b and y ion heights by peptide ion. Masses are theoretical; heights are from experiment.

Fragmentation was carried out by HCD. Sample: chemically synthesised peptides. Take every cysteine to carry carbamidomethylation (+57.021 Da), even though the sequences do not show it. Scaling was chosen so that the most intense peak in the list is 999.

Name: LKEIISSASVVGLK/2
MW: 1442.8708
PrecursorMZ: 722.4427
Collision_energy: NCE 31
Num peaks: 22
147.11 120 y(1)
242.19 639 b(2)
260.20 50 y(2)
317.22 270 y(3)
371.23 799 b(3)
416.29 240 y(4)
484.31 370 b(4)
515.36 70 y(5)
597.40 170 b(5)
602.39 100 y(6)
665.90 360 y(13)^2
673.42 130 y(7)
684.43 20 b(6)
760.46 250 y(8)
842.50 20 b(8)
847.49 999 y(9)
960.57 799 y(10)
1028.60 30 b(10)
1073.66 440 y(11)
1184.69 90 b(12)
1202.70 709 y(12)
1297.77 20 b(13)

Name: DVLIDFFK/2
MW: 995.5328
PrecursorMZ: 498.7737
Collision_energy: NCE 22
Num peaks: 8
215.10 460 b(2)
294.18 20 y(2)
328.19 120 b(3)
391.73 130 y(6)^2
441.25 40 y(3)
556.28 160 y(4)
669.36 380 y(5)
782.44 999 y(6)

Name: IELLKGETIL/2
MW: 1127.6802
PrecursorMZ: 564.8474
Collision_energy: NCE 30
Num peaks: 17
132.10 719 y(1)
243.13 999 b(2)
245.19 200 y(2)
356.22 320 b(3)
442.76 100 b(8)^2
443.78 10 y(8)^2
469.30 100 b(4)
532.30 20 y(5)
597.40 50 b(5)
654.42 30 b(6)
660.39 210 y(6)
773.48 200 y(7)
783.46 140 b(7)
884.51 709 b(8)
886.56 509 y(8)
997.59 210 b(9)
1015.60 160 y(9)

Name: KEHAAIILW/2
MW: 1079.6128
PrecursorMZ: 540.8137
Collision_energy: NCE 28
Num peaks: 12
205.10 959 y(1)
318.18 649 y(2)
325.68 80 b(6)^2
382.23 519 b(7)^2
395.20 40 b(3)
431.27 30 y(3)
438.77 470 b(8)^2
466.24 40 b(4)
537.28 100 b(5)
650.36 420 b(6)
763.45 999 b(7)
876.53 719 b(8)

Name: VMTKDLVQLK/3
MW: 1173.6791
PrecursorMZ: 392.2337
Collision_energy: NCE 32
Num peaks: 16
147.11 679 y(1)
231.12 110 b(2)
260.20 519 y(2)
344.69 10 b(6)^2
358.22 10 y(6)^2
388.26 440 y(3)
422.27 430 y(7)^2
472.79 290 y(8)^2
487.32 400 y(4)
538.31 180 y(9)^2
575.29 70 b(5)
600.41 340 y(5)
688.37 120 b(6)
715.43 999 y(6)
843.53 260 y(7)
944.58 150 y(8)

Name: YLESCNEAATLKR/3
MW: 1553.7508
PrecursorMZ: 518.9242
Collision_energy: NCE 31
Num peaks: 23
175.12 220 y(1)
259.18 30 y(4)^2
277.15 340 b(2)
294.70 10 y(5)^2
303.21 130 y(2)
330.21 40 y(6)^2
394.73 20 y(7)^2
406.20 60 b(3)
416.30 130 y(3)
451.76 90 y(8)^2
517.35 330 y(4)
531.77 280 y(9)^2
575.29 649 y(10)^2
588.38 569 y(5)
639.81 999 y(11)^2
659.42 619 y(6)
696.35 330 y(12)^2
767.30 20 b(6)
788.46 220 y(7)
896.35 20 b(7)
902.51 320 y(8)
1062.54 60 y(9)
1149.57 60 y(10)